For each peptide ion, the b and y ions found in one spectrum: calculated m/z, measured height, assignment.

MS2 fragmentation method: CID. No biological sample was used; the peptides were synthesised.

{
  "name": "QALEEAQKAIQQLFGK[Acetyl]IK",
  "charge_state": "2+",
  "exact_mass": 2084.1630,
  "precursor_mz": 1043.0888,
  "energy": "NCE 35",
  "peak_list": [[313.1870,20,"b3"],[430.3024,90,"y3"],[442.2296,30,"b4"],[487.3239,310,"y4"],[571.2722,60,"b5"],[605.8250,20,"b11^2+"],[634.3923,350,"y5"],[642.3093,80,"b6"],[658.4084,60,"y11^2+"],[669.8542,20,"b12^2+"],[722.4377,50,"y12^2+"],[726.3963,20,"b13^2+"],[747.4763,240,"y6"],[757.9563,80,"y13^2+"],[770.3679,130,"b7"],[799.9305,30,"b14^2+"],[822.4776,350,"y14^2+"],[828.4412,20,"b15^2+"],[875.5349,300,"y7"],[886.9989,80,"y15^2+"],[898.4629,100,"b8"],[913.4940,150,"b16^2+"],[943.5410,280,"y16^2+"],[969.5000,170,"b9"],[970.0360,190,"b17^2+"],[979.0595,90,"y17^2+"],[1003.5935,590,"y8"],[1082.5841,190,"b10"],[1116.6776,550,"y9"],[1187.7147,1000,"y10"],[1210.6426,100,"b11"],[1315.8097,380,"y11"],[1338.7012,70,"b12"],[1443.8682,160,"y12"],[1451.7853,80,"b13"],[1514.9053,180,"y13"],[1598.8536,80,"b14"],[1643.9479,60,"y14"],[1655.8751,150,"b15"],[1772.9905,20,"y15"],[1825.9807,20,"b16"]]
}

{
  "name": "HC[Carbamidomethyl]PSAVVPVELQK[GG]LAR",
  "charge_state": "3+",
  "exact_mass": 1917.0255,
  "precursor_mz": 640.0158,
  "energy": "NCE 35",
  "peak_list": [[241.5945,40,"b4^2+"],[246.1561,130,"y2"],[277.1130,20,"b5^2+"],[298.0968,160,"b2"],[301.1927,10,"y4^2+"],[326.6472,60,"b6^2+"],[359.2401,140,"y3"],[365.2219,30,"y5^2+"],[376.1814,50,"b7^2+"],[395.1496,10,"b3"],[421.7640,40,"y6^2+"],[424.7078,120,"b8^2+"],[474.2420,70,"b9^2+"],[482.1816,30,"b4"],[486.2853,80,"y7^2+"],[535.8195,30,"y8^2+"],[538.7633,120,"b10^2+"],[553.2188,180,"b5"],[584.3458,1000,"y9^2+"],[595.3054,120,"b11^2+"],[601.3780,310,"y4"],[633.8801,100,"y10^2+"],[652.2872,310,"b6"],[659.3347,30,"b12^2+"],[683.4142,30,"y11^2+"],[718.9328,80,"y12^2+"],[729.4366,220,"y5"],[751.3556,990,"b7"],[762.4489,50,"y13^2+"],[780.4036,100,"b13^2+"],[810.9752,780,"y14^2+"],[836.9456,120,"b14^2+"],[842.5207,140,"y6"],[848.4083,10,"b8"],[872.4642,210,"b15^2+"],[890.9905,200,"y15^2+"],[947.4767,110,"b9"],[971.5632,100,"y7"],[1070.6317,30,"y8"],[1076.5193,80,"b10"],[1167.6844,250,"y9"],[1189.6034,20,"b11"],[1266.7528,10,"y10"]]
}

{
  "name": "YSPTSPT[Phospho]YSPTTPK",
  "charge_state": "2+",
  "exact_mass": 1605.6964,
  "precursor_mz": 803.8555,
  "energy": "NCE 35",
  "peak_list": [[244.1656,20,"y2"],[345.2133,20,"y3"],[348.1554,10,"b3"],[449.2031,20,"b4"],[487.7152,20,"y8^2+"],[536.2351,70,"b5"],[543.3137,100,"y5"],[579.7576,10,"y10^2+"],[630.3457,230,"y6"],[633.2878,10,"b6"],[678.8078,1000,"y12^2+"],[722.3238,30,"y13^2+"],[793.4091,50,"y7"],[974.4230,30,"y8"],[1064.3972,20,"b9"],[1071.4758,200,"y9"],[1158.5078,40,"y10"],[1356.6083,20,"y12"],[1363.5454,20,"b12"]]
}

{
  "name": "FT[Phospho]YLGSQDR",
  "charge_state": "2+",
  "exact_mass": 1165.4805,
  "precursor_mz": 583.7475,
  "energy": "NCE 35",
  "peak_list": [[175.1190,170,"y1"],[253.1219,20,"y4^2+"],[290.1459,40,"y2"],[329.0897,550,"b2"],[338.1747,20,"y6^2+"],[418.2045,80,"y3"],[419.7063,20,"y7^2+"],[492.1530,140,"b3"],[505.2365,220,"y4"],[510.2133,30,"y8^2+"],[562.2579,1000,"y5"],[605.2371,130,"b4"],[662.2585,20,"b5"],[675.3420,330,"y6"],[749.2906,20,"b6"],[838.4053,250,"y7"],[992.3761,30,"b8"],[1019.4194,30,"y8"]]
}

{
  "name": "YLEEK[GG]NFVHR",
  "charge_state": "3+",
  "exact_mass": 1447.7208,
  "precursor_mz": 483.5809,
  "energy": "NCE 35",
  "peak_list": [[175.1190,20,"y1"],[277.1547,200,"b2"],[312.1779,80,"y2"],[336.6824,20,"y5^2+"],[406.1973,30,"b3"],[411.2463,90,"y3"],[446.2140,90,"b6^2+"],[457.7514,80,"y6^2+"],[519.7482,20,"b7^2+"],[522.2727,80,"y7^2+"],[535.2399,10,"b4"],[558.3147,40,"y4"],[569.2824,60,"b8^2+"],[586.7940,1000,"y8^2+"],[643.3360,330,"y9^2+"],[672.3576,30,"y5"]]
}

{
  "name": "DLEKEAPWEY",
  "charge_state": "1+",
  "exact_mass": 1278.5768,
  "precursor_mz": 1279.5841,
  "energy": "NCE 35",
  "peak_list": [[486.2558,50,"b4"],[497.2031,20,"y3"],[594.2559,280,"y4"],[615.2985,180,"b5"],[665.2930,230,"y5"],[686.3356,1000,"b6"],[783.3883,50,"b7"],[794.3356,20,"y6"],[922.4305,250,"y7"],[969.4677,190,"b8"],[1051.4731,90,"y8"],[1098.5103,1000,"b9"],[1164.5571,270,"y9"]]
}

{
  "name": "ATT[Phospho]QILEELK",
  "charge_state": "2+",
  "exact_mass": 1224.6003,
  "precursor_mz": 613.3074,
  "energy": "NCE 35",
  "peak_list": [[260.1969,110,"y2"],[316.1867,10,"y5^2+"],[354.1061,220,"b3"],[372.7287,50,"y6^2+"],[389.2395,120,"y3"],[482.1646,80,"b4"],[518.2820,240,"y4"],[527.2650,30,"y8^2+"],[577.7889,150,"y9^2+"],[595.2487,1000,"b5"],[631.3661,280,"y5"],[708.3328,70,"b6"],[744.4502,150,"y6"],[837.3754,70,"b7"],[872.5088,70,"y7"],[966.4180,60,"b8"],[1053.5228,30,"y8"],[1079.5021,70,"b9"]]
}

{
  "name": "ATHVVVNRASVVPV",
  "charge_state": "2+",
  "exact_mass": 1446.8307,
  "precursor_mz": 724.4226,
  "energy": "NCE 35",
  "peak_list": [[215.1390,180,"y2"],[310.1510,20,"b3"],[314.2074,180,"y3"],[409.2194,60,"b4"],[413.2758,20,"y4"],[421.2481,30,"y8^2+"],[439.2538,50,"b8^2+"],[470.7823,20,"y9^2+"],[474.7723,30,"b9^2+"],[500.3079,30,"y5"],[508.2878,60,"b5"],[518.2883,80,"b10^2+"],[520.3166,20,"y10^2+"],[567.8226,200,"b11^2+"],[569.8508,30,"y11^2+"],[571.3450,50,"y6"],[607.3562,500,"b6"],[617.3568,1000,"b12^2+"],[638.3802,130,"y12^2+"],[665.8831,220,"b13^2+"],[841.4890,40,"y8"],[877.5002,30,"b8"],[940.5574,40,"y9"],[948.5374,80,"b9"],[1035.5695,60,"b10"],[1039.6259,40,"y10"],[1134.6378,390,"b11"],[1138.6942,40,"y11"],[1233.7062,640,"b12"],[1275.7532,20,"y12"]]
}